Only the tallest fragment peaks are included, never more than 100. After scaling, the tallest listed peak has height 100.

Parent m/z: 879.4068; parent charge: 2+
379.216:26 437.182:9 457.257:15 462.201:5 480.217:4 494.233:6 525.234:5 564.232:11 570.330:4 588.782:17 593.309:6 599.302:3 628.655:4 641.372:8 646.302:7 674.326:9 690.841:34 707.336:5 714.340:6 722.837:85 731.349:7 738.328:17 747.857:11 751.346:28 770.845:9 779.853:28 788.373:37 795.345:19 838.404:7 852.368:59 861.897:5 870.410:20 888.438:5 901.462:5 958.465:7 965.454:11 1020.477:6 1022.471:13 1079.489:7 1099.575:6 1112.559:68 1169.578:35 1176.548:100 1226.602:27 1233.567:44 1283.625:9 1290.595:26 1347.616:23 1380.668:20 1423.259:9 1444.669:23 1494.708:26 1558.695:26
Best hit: AQGGPGGGPGGLGGPM[Oxidation]DFGR (confidence 99%)
Modifications: oxidation on M16 | Calculated monoisotopic mass: 1756.7951 Da | Mass error: +2.2 ppm | Cleavages seen: 15 of 19 | Neutral mass: 1756.799 Da
Peaks accounted for: 379.22 (y_3), 494.23 (y_4), 738.33 (y_6), 795.35 (y_7), 852.37 (y_8), 965.45 (y_9), 1022.47 (y_10), 1079.49 (y_11), 1176.55 (y_12), 588.78 (y_12(2+)), 1233.57 (y_13), 1290.60 (y_14), 1347.62 (y_15), 1444.67 (y_16), 722.84 (y_16(2+)), 751.35 (y_17(2+)), 1558.70 (y_18), 779.85 (y_18(2+)), 525.23 (b_7), 1020.48 (b_14), 674.33 (y_6-64), 731.35 (y_7-64), 788.37 (y_8-64), 1380.67 (y_16-64), 690.84 (y_16-64(2+)), 1494.71 (y_18-64), 747.86 (y_18-64(2+)), 770.85 (y_18-18(2+)), 888.44 (b_12-18), 870.41 (precursor-18(2+))

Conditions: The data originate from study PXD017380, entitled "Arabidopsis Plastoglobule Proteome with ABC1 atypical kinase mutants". Origin (species): Arabidopsis thaliana. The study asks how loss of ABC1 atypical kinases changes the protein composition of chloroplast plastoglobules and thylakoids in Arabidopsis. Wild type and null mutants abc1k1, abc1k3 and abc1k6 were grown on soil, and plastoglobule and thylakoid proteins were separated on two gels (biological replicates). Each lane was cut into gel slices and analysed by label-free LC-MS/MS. Sample conditions: strain: Col-0; time: 2.5 weeks growth; medium: soil, 16 hour photoperiod. Cleaved with trypsin. Data acquired on Q Exactive.